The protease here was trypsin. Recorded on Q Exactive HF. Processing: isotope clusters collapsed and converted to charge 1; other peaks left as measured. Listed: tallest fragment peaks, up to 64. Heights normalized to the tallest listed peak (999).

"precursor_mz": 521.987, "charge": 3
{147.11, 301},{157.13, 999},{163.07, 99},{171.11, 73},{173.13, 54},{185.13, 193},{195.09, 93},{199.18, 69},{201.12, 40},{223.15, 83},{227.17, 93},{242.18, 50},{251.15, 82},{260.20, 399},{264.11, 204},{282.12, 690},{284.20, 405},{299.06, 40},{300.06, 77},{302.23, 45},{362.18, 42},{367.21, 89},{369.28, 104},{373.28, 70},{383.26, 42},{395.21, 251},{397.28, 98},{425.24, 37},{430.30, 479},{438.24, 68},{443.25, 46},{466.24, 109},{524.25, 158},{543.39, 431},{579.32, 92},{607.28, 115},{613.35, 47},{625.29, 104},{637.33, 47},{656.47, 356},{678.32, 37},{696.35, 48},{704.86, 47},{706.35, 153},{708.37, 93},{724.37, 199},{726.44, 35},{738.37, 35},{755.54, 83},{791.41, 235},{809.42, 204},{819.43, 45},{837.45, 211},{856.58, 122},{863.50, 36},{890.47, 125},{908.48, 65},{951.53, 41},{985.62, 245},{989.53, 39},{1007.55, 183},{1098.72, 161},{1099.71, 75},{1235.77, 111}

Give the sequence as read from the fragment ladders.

Given a precursor m/z of 521.987 and a charge of 3+, the neutral mass equals 1562.939 Da.

Stepping through the y ions from the C-terminus, beginning from water plus a proton (19.018):
y1 147.11: +128.09 = K
y2 260.20: +113.09 = L/I
y3 373.28: +113.08 = L/I
y4 430.30: +57.02 = G
y5 543.39: +113.09 = L/I
y6 656.47: +113.08 = L/I
y7 755.54: +99.07 = V
y8 856.58: +101.04 = T
y9 985.62: +129.04 = E
y10 1098.72: +113.10 = L/I
y11 1235.77: +137.05 = H
From the last y ion to the intact peptide (MH+): 328.18 = unidentified residues

The b series is read from the N-terminus and starts from a proton (1.007):
b2 185.13: +184.12 = possibly A + L/I (order not shown)
b(n) 466.24: +281.11 = unidentified residues
b(n) 579.32: +113.08 = L/I
b(n) 708.37: +129.05 = E
b(n) 809.42: +101.05 = T
b(n) 908.48: +99.06 = V

Given the precursor mass, the b ion at 185.13 and the y ion at 1235.77 break bonds that are 144.05 apart: possibly G + S (order not shown)

Together the steps give <gap 184.12><gap 144.05>HLETVLLGLLK, with each open stretch written as its mass. Any L could be I.

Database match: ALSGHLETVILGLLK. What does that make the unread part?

The gap of 184.12 is AL, calculated 184.121.
The gap of 144.05 is SG, calculated 144.053.
Whole peptide: calculated 1562.940 Da, measured 1562.939.

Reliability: 99%
Fragment annotation: 147.11: y1; 157.13: a2; 171.11: internal LG; 173.13: internal LS-CO; 185.13: b2; 195.09: internal GH; 199.18: internal IL-CO; 201.12: internal LS; 223.15: internal HL-CO; 227.17: internal IL; 242.18: y2-H2O; 251.15: internal HL; 260.20: y2; 264.11: internal SGH-H2O; 282.12: internal SGH; 284.20: internal ILG; 373.28: y3; 383.26: internal VILG; 395.21: internal LSGH; 397.28: internal ILGL; 430.30: y4; 438.24: a5; 443.25: internal LETV; 466.24: b5; 543.39: y5; 579.32: b6; 656.47: y6; 708.37: b7; 755.54: y7; 791.41: b8-H2O; 809.42: b8; 856.58: y8; 890.47: b9-H2O; 908.48: b9; 985.62: y9; 1098.72: y10; 1235.77: y11